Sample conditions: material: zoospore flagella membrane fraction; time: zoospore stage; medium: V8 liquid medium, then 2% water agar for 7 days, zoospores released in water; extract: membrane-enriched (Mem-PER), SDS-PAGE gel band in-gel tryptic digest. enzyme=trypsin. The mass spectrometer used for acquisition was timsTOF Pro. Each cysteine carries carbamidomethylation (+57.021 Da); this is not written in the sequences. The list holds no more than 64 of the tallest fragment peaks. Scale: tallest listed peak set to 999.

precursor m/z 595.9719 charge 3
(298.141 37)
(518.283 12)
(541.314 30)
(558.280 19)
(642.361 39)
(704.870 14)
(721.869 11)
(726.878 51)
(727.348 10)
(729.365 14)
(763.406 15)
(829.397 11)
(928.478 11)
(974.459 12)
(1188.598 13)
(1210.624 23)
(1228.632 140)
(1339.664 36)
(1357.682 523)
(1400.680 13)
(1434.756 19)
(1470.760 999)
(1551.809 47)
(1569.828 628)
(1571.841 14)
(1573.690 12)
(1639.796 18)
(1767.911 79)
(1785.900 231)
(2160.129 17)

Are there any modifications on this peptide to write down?
No.

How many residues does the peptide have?
The peptide is 16 residues long.

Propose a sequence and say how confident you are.
- DTVLEVRDDTTGVTHK - 99%

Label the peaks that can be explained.
b3-H2O 298.141
y5 541.314
b5 558.280
y6 642.361
y13-H2O++ 726.878
b8 928.478
y11-H2O 1210.624
y11 1228.632
y12-H2O 1339.664
y12 1357.682
y13 1470.760
y14-H2O 1551.809
y14 1569.828
b15 1639.796
p 1785.900